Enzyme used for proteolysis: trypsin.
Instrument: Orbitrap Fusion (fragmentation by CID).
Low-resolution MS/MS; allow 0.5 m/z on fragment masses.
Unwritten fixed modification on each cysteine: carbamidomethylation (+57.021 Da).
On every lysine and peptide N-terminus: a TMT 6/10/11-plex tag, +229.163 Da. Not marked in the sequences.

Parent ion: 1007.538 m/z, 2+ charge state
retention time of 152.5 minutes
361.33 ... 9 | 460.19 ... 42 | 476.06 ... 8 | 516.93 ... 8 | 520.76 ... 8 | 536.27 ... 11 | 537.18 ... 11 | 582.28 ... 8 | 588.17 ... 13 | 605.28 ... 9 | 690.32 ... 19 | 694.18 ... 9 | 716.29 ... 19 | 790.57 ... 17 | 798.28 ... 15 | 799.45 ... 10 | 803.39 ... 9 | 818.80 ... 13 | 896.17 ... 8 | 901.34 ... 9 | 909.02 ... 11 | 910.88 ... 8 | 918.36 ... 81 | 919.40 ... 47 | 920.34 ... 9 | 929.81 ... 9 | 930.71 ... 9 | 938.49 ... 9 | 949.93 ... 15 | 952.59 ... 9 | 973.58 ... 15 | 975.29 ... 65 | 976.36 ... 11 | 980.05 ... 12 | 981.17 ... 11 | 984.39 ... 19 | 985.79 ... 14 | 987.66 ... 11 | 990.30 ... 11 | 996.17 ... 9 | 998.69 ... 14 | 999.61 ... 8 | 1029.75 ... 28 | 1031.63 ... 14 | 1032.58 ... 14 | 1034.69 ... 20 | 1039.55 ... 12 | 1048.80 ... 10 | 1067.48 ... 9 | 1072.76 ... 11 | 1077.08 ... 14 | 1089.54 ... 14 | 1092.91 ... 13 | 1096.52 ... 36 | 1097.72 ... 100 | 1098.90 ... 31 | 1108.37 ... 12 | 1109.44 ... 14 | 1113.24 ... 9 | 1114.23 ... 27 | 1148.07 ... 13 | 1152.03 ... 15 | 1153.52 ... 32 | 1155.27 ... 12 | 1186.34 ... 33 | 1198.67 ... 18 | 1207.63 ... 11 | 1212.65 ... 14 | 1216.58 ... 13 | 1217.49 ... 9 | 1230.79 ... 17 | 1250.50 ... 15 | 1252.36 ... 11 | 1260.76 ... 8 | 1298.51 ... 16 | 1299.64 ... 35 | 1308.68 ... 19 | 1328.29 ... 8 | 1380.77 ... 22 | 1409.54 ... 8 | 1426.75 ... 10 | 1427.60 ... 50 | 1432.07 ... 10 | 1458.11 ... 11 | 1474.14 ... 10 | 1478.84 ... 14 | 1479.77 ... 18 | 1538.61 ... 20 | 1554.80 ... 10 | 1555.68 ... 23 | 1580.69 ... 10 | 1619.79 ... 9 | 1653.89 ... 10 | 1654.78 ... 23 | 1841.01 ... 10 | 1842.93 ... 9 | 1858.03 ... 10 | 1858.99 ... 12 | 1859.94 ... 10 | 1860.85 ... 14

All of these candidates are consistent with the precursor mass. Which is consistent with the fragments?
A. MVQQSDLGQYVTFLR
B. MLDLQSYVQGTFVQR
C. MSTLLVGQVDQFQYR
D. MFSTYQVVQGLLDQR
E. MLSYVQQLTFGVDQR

Choice A, MVQQSDLGQYVTFLR. Matching the b and y ions to the spectrum gives 16 for A, 3 for B, 2 for C, 4 for D and 3 for E.

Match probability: 99%
Peak assignments:
y4: 536.27
y6: 798.28
y9: 1096.52
y11: 1298.51
y12: 1426.75
y13: 1554.80
y14: 1653.89
b1: 361.33
b2: 460.19
b3: 588.17
b4: 716.29
b5: 803.39
b6: 918.36
b7: 1031.63
b9: 1216.58
b11: 1478.84
b6-NH3: 901.34
b9-H2O: 1198.67
precursor-H2O^2: 998.69
y6 iso1: 799.45
b6 iso1: 919.40
b9 iso1: 1217.49